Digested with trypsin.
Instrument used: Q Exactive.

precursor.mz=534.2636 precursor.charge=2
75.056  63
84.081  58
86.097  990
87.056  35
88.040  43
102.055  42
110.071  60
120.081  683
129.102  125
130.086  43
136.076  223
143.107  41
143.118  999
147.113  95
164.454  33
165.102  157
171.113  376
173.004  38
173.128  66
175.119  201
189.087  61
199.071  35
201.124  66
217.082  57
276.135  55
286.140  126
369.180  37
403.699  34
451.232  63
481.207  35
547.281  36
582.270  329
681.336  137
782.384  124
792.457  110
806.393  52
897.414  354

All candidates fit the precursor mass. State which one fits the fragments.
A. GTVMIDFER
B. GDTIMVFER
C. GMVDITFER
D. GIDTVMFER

Option: D; peptide: GIDTVMFER.

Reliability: near certain, 99%
Peak labels:
m/z 86.097: imm(L/I)
m/z 88.040: imm(D)
m/z 102.055: imm(E)
m/z 120.081: imm(F)
m/z 143.118: a(2)
m/z 171.113: b(2)
m/z 173.128: int TV-CO
m/z 175.119: y(1)
m/z 189.087: int DT-CO
m/z 199.071: int DT-H2O
m/z 201.124: int TV
m/z 217.082: int DT
m/z 286.140: b(3)
m/z 369.180: b(4)-H2O
m/z 451.232: y(3)
m/z 582.270: y(4)
m/z 681.336: y(5)
m/z 782.384: y(6)
m/z 897.414: y(7)